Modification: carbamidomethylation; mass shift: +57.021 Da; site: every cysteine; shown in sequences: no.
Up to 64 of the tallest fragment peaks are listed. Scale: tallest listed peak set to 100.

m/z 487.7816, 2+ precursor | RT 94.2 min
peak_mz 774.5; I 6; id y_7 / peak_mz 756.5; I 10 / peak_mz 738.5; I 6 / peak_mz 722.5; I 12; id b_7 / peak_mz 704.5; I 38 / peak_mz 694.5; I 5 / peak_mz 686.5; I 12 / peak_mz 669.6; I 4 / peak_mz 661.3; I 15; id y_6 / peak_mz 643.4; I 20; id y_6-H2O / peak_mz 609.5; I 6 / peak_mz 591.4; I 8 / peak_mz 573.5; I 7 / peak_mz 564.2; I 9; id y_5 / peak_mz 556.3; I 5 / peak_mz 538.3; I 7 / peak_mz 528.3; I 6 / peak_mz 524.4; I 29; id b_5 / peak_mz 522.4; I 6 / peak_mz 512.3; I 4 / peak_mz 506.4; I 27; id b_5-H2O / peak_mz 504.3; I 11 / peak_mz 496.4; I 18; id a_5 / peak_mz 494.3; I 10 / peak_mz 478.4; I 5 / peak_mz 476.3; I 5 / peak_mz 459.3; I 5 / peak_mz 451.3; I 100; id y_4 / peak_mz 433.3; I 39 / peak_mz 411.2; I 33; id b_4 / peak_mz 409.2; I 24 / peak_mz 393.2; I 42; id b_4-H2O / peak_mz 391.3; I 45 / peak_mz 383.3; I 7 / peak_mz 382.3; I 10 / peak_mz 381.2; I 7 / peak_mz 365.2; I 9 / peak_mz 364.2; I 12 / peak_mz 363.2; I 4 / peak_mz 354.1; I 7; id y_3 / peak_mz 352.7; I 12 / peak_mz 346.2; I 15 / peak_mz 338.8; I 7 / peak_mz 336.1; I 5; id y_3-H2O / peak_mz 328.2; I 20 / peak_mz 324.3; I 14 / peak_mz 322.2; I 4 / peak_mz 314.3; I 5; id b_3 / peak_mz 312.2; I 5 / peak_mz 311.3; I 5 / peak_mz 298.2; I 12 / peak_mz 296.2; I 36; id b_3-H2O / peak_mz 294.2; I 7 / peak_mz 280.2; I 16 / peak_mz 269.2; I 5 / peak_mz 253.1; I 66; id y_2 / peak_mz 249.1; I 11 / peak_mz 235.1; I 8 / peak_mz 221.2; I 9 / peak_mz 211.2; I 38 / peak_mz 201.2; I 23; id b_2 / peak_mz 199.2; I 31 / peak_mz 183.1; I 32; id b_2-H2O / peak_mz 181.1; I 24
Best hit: ISLPLPTFS, confident, 99%
Mods: none; Formula: C47H75N9O13; Monoisotopic mass: 973.5484 Da; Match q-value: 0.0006; Protein match: Vimentin (Vim, P20152); Taxon: Mus musculus; Cleavage: one end was not made by the enzyme

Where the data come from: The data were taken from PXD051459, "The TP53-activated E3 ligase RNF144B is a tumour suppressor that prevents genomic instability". Species of origin: Mus musculus. Sample conditions: material: oncogene-expressing (E1A, HRas G12V) mouse embryonic fibroblasts; genotype: control shRNA (Renilla); medium: DMEM with 10% FBS. The protease used was trypsin. For these measurements the instrument was Orbitrap Eclipse and fragmentation was done by HCD. Fragment masses are of low resolution, good to about 0.5 m/z.